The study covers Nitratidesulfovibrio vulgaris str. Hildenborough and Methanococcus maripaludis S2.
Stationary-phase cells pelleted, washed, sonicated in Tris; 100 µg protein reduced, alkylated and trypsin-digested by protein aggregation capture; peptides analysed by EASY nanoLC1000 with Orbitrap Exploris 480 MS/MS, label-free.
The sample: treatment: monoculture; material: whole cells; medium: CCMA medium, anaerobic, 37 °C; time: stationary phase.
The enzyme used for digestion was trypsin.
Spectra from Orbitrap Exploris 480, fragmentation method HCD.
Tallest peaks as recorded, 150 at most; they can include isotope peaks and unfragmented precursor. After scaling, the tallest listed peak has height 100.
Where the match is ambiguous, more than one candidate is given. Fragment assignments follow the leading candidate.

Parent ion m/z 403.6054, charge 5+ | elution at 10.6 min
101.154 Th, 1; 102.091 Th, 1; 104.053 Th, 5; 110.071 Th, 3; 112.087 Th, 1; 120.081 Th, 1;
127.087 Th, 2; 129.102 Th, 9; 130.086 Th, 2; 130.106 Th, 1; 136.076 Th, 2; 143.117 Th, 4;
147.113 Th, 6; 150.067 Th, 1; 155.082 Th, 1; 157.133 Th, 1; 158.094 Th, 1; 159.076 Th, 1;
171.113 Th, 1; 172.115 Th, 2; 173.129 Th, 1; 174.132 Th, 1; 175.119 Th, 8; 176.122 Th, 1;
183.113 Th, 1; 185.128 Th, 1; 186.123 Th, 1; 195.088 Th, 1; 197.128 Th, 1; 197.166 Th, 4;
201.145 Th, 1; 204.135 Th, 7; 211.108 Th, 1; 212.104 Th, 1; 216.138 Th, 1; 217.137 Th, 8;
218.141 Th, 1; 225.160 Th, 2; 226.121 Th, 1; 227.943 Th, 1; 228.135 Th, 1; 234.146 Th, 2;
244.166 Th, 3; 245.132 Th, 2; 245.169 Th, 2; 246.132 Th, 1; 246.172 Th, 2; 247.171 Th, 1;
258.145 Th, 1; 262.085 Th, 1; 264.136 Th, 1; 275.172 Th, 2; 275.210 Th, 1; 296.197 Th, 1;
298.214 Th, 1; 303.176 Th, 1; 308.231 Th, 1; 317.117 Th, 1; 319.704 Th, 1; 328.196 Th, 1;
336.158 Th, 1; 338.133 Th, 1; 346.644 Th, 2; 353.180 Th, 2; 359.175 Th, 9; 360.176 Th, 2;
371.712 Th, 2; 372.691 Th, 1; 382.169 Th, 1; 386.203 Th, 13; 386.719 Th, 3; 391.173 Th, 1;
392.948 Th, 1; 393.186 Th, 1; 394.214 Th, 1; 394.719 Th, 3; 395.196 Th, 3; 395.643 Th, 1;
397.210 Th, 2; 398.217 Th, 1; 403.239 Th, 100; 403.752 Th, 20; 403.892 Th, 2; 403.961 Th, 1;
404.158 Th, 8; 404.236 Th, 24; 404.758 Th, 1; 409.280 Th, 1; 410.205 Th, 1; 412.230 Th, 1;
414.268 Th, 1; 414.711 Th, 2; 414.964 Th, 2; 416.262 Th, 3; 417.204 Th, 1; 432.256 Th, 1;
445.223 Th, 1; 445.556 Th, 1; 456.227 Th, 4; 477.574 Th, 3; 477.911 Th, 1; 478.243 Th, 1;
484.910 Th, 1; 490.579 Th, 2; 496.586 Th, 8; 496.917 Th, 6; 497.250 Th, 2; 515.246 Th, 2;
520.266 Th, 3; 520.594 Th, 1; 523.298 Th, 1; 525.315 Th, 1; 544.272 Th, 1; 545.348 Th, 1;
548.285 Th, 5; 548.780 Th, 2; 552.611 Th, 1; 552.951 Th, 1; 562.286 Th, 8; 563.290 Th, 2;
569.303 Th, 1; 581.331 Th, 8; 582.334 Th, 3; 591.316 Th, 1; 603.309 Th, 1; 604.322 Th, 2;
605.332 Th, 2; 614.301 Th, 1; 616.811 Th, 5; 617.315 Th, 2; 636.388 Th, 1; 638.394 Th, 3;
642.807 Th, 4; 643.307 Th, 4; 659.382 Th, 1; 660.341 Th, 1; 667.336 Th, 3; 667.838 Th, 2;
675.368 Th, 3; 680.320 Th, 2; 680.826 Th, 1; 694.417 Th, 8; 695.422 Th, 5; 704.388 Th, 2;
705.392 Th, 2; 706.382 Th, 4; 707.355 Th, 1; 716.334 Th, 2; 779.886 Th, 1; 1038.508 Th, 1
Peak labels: 147.113 (y1 +K), 204.135 (y2 +G), 386.719 (y7++), 258.145 (y7+++), 548.285 (y10++ +GHE), 616.811 (y11++ +H), 667.336 (y12++ +T), 445.223 (y12+++), 477.574 (y13+++ +P), 496.586 (y14+++ +G), 779.886 (y15++ +A), 520.266 (y15+++), 552.611 (y16+++ +P), 245.132 (b2 +MI), 359.175 (b3 +N), 456.227 (b4 +P), 129.102 (y1-H2O), 130.086 (y1-NH3), 186.123 (y2-H2O), 195.088 (y4-NH3++), 707.355 (y13-NH3++), 217.137 (a2), 226.121 (internal PAG), 393.186 (internal GPTH), 104.053 (imm. M), 110.071 (imm. H), 112.087 (imm. R-NH3), 130.106 (y1-H2O 13C), 218.141 (a2 13C), 360.176 (b3 13C), 445.556 (y12+++ 13C), 477.911 (y13+++ 13C), 478.243 (y13+++ 13C2), 496.917 (y14+++ 13C), 497.250 (y14+++ 13C2), 617.315 (y11++ 13C), 667.838 (y12++ 13C)
Proposed sequence: MINPAGPTHGHEIRPSDGK
Assignment confidence: 99%
Modifications: none; Monoisotopic mass: 2012.9850 Da; Error: +2.8 ppm; Explained intensity: 24%; Residues the ladder does not order: M1-I2, G10-E12, I13-D17